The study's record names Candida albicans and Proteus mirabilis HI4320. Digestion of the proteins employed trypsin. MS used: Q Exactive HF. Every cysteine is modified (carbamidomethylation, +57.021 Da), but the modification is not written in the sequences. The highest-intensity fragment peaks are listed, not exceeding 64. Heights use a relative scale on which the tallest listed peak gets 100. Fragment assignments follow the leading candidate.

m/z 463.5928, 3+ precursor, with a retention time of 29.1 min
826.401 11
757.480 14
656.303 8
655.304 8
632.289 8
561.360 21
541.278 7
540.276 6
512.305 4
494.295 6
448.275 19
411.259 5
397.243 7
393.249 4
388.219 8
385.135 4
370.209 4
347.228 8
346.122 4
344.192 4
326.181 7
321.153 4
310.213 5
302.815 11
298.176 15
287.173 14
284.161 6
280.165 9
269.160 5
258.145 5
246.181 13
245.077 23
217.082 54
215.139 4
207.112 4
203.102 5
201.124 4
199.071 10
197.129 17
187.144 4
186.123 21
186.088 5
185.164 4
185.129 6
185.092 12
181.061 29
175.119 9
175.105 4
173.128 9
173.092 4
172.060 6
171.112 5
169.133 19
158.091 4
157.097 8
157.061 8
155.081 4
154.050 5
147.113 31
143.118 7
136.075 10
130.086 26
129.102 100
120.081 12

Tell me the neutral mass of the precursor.
Applying (m/z − 1.00728) × 3 yields 1387.757 Da.

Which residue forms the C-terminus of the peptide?
That is lysine (K).

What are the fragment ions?
147.113 (y1 +K), 246.181 (y2 +V), 347.228 (y3 +T), 448.275 (y4 +T), 561.360 (y5 +L), 757.480 (y7 +PV), 245.077 (b2 +DE), 346.122 (b3 +T), 632.289 (b6 +GKT), 129.102 (y1-H2O), 130.086 (y1-NH3), 385.135 (b4-H2O), 217.082 (a2), 269.160 (internal-TGK-H2O), 280.165 (internal-TPV-H2O), 287.173 (internal-TGK), 298.176 (internal-TPV), 310.213 (internal-PVL), 388.219 (internal-TGKT), 411.259 (internal-TPVL), 512.305 (internal-PVLTT)

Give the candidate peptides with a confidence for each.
{"DETGKTPVLTTVK": 0.99}

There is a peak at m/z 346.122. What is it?
The peak at m/z 346.122 comes from b3, that is, the first 3 residues (DET), charge 1+.

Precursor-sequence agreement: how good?
The error is +0.5 ppm relative to the theoretical m/z of 463.5926.